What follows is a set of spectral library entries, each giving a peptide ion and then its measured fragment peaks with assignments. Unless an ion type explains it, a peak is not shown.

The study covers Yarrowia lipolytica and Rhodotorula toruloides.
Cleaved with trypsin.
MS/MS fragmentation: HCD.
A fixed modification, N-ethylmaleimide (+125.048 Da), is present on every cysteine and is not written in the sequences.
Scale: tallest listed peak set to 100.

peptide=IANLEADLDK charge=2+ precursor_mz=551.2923
129.10(19%) [y1-H2O]
130.09(11%) [y1-NH3]
147.11(17%) [y1]
157.13(41%) [a2]
185.13(44%) [b2]
299.17(32%) [b3]
314.17(16%) [internal-LEA]
375.22(12%) [y3]
402.22(14%) [y7++]
561.29(30%) [y5]
690.33(49%) [y6]
803.41(38%) [y7]
900.43(17%) [y8-NH3]
917.46(100%) [y8]
971.48(13%) [y9-NH3]
988.49(73%) [y9]
Confidence in the match: 99%

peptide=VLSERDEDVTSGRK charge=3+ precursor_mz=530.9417
185.16(23%) [a2]
213.16(7%) [b2]
224.14(1%) [y4++]
274.66(4%) [y5++]
324.19(3%) [y6++]
360.23(2%) [y3]
447.27(9%) [y4]
472.72(2%) [b8++]
497.92(3%) [y13+++]
524.94(4%) [parent-H2O+++]
548.31(16%) [y5]
581.79(2%) [y10++]
646.31(4%) [y11++]
647.38(5%) [y6]
680.83(6%) [y12-H2O++]
689.83(100%) [y12++]
737.37(5%) [y13-H2O++]
746.37(39%) [y13++]
762.41(2%) [y7]
891.45(1%) [y8]
944.43(18%) [b8]
1043.50(3%) [b9]
Confidence in the match: 99%

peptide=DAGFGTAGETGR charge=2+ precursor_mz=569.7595
120.08(20%) [immonium F]
159.08(20%) [a2]
175.12(2%) [y1]
177.10(12%) [internal-GF-CO]
187.07(18%) [b2]
205.10(4%) [internal-GF]
226.08(1%) [b3-H2O]
232.14(2%) [y2]
244.09(35%) [b3]
262.12(2%) [internal-GFG]
306.15(1%) [internal-FGT]
316.16(1%) [y3-NH3]
333.19(8%) [y3]
337.17(3%) [y7-H2O++]
363.17(12%) [a4]
365.68(7%) [y8-H2O++]
391.16(4%) [b4]
420.19(2%) [a5]
439.21(6%) [y9-H2O++]
448.18(1%) [b5]
448.22(1%) [y9++]
462.23(4%) [y4]
467.72(15%) [y10-H2O++]
476.73(2%) [y10++]
519.25(34%) [y5]
531.22(5%) [b6-H2O]
549.23(2%) [b6]
560.76(10%) [parent-H2O++]
590.29(35%) [y6]
602.26(4%) [b7-H2O]
673.32(1%) [y7-H2O]
691.34(22%) [y7]
730.35(13%) [y8-H2O]
748.36(100%) [y8]
877.41(2%) [y9-H2O]
895.43(13%) [y9]
934.44(4%) [y10-H2O]
952.45(21%) [y10]
Confidence in the match: 99%

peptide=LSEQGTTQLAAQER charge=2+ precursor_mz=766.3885
173.13(5%) [a2]
175.12(11%) [y1]
183.11(7%) [b2-H2O]
199.07(4%) [internal-SE-H2O]
201.12(8%) [b2]
217.08(5%) [internal-SE]
240.10(10%) [internal-EQ-H2O]
258.11(10%) [internal-EQ]
304.16(12%) [y2]
312.15(11%) [b3-H2O]
330.16(5%) [b3]
345.14(7%) [internal-SEQ]
432.22(21%) [y3]
440.21(3%) [b4-H2O]
458.22(10%) [b4]
503.26(42%) [y4]
515.25(5%) [b5]
574.29(62%) [y5]
592.80(19%) [y11-H2O++]
598.29(7%) [b6-H2O]
601.81(16%) [y11++]
666.33(4%) [y12++]
687.38(37%) [y6]
699.34(4%) [b7-H2O]
700.85(5%) [y13-H2O++]
701.34(4%) [y13-NH3++]
717.34(4%) [b7]
757.38(17%) [parent-H2O++]
798.42(6%) [y7-NH3]
815.44(40%) [y7]
827.40(5%) [b8-H2O]
916.48(58%) [y8]
940.47(3%) [b9-H2O]
958.48(6%) [b9]
1017.53(34%) [y9]
1056.54(12%) [y10-H2O]
1074.55(100%) [y10]
1185.58(9%) [y11-NH3]
1202.61(23%) [y11]
1331.65(8%) [y12]
Confidence in the match: 99%

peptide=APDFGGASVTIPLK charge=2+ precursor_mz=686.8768
120.08(13%) [immonium F]
129.10(17%) [y1-H2O]
141.10(41%) [a2]
147.11(24%) [y1]
284.12(43%) [b3]
357.25(100%) [y3]
545.23(16%) [b6]
651.36(59%) [y13++]
670.45(16%) [y6]
757.48(24%) [y7]
885.54(26%) [y9]
942.56(85%) [y10]
1089.63(34%) [y11]
1204.66(47%) [y12]
Confidence in the match: 99%

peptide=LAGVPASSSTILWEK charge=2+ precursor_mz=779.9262
129.10(30%) [y1-H2O]
147.11(5%) [y1]
157.13(14%) [a2]
185.13(29%) [b2]
228.13(5%) [internal-AGV]
242.15(96%) [b3]
276.16(6%) [y2]
313.22(100%) [a4]
341.22(28%) [b4]
462.24(7%) [y3]
575.32(8%) [y4]
609.82(23%) [y11++]
1050.55(13%) [y9]
1121.58(6%) [y10]
1218.64(82%) [y11]
Confidence in the match: 99%